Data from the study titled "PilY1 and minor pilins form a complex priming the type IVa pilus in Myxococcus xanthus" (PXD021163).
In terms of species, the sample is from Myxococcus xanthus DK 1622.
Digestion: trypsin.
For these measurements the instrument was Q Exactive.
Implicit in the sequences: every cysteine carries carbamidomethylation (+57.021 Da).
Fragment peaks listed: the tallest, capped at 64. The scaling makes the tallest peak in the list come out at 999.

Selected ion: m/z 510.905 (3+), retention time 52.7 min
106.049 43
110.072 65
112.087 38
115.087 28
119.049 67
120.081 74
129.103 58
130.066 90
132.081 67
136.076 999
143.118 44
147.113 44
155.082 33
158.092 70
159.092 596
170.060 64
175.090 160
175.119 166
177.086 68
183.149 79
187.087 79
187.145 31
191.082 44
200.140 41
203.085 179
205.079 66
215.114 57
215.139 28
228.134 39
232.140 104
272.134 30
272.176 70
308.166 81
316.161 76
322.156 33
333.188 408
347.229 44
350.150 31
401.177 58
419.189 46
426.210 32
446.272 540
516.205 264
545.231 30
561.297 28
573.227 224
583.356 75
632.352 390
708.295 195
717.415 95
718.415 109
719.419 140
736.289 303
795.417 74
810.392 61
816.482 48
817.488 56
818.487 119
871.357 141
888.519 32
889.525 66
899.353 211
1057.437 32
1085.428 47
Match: RDEDGYYWITGR
Posterior probability: 99%
Monoisotopic mass: 1529.6899 Da; Matched intensity: 68%; Organism: Myxococcus xanthus; Measured neutral mass: 1529.693 Da; Residues the ladder does not order: R1-D2
Marked peaks: imm(Y) at 136.076, imm(W) at 159.092, y4 at 446.272, y3 at 333.188, y5 at 632.352, b6 at 736.289, b4 at 516.205, b5 at 573.227, b7 at 899.353, a6 at 708.295, y1 at 175.119, a7 at 871.357, y2 at 232.140, y5-NH3++ at 308.166, y3-NH3 at 316.161, y6 at 795.417, y1-NH3 at 158.092, b3 at 401.177, y2-NH3 at 215.114, b8 at 1085.428, imm(R-NH3) at 112.087, internal-YW-CO at 322.156, a8 at 1057.437, internal-YW at 350.150, internal-IT-CO at 187.145, b2 at 272.134, a5 at 545.231, internal-IT at 215.139